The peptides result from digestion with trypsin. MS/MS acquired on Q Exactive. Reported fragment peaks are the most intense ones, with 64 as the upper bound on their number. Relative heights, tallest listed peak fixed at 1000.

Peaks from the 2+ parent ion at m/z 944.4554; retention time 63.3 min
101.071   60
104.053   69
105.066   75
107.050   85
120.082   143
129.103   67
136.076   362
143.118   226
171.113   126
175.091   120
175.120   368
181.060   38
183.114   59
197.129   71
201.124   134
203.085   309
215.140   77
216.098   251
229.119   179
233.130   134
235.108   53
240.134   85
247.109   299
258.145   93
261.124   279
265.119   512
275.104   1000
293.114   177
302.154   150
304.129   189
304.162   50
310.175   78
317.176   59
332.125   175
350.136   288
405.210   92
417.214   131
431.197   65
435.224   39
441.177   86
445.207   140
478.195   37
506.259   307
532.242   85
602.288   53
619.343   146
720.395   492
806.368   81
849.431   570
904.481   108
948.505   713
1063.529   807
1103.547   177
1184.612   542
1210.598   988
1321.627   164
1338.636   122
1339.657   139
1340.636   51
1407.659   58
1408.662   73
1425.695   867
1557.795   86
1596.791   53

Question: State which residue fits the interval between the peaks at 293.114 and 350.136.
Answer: The match is glycine (G): gap 57.022, residue mass 57.021.

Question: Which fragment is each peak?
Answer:
275.104: b2-H2O
1210.598: y10
1425.695: y12
1063.529: y9
948.505: y8
849.431: y7
265.119: a2
720.395: y6
175.120: y1
136.076: immonium Y
506.259: y4
350.136: b3
216.098: int SQ
143.118: int GL-CO
229.119: int VE
293.114: b2
332.125: b3-H2O
1321.627: y11-NH3
619.343: y5
120.082: immonium F
445.207: b4-H2O
201.124: int LS
171.113: int GL
258.145: int GLS
405.210: y3
240.134: int GLS-H2O
532.242: b5-H2O
215.140: int TL
1408.662: y12-NH3
197.129: int TL-H2O
101.071: immonium Q
183.114: int LS-H2O
304.162: y2
478.195: int SQFD

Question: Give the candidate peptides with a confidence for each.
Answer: EYGLSQFDVETLTTER
How sure: 0.99

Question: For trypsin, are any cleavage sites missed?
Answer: None.